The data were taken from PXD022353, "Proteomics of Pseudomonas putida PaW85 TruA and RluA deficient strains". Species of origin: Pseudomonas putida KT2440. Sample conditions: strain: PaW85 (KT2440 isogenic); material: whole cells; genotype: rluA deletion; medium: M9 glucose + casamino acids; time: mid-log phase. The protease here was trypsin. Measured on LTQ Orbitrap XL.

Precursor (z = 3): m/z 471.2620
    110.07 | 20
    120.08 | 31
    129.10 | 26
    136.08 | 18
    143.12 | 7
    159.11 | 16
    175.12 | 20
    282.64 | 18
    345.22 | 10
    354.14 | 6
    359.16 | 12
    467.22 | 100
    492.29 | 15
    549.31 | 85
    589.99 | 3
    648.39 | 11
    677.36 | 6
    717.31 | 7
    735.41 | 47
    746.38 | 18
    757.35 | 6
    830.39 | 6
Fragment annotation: 110.07 [Imm-H], 120.08 [Imm-F], 175.12 [y1], 282.64 [b5++], 345.22 [y3], 354.14 [b3], 467.22 [b4], 492.29 [y4], 549.31 [y5], 648.39 [y6], 677.36 [b6], 735.41 [y7], 746.38 [b7-H2O]
First choice: HTDLPISVGFGIR
ID confidence: very strong
Modifications: none
Calculated monoisotopic mass: 1410.7619 Da
Mass error: +1.6 ppm
Matched intensity: 79%
Species: Pseudomonas putida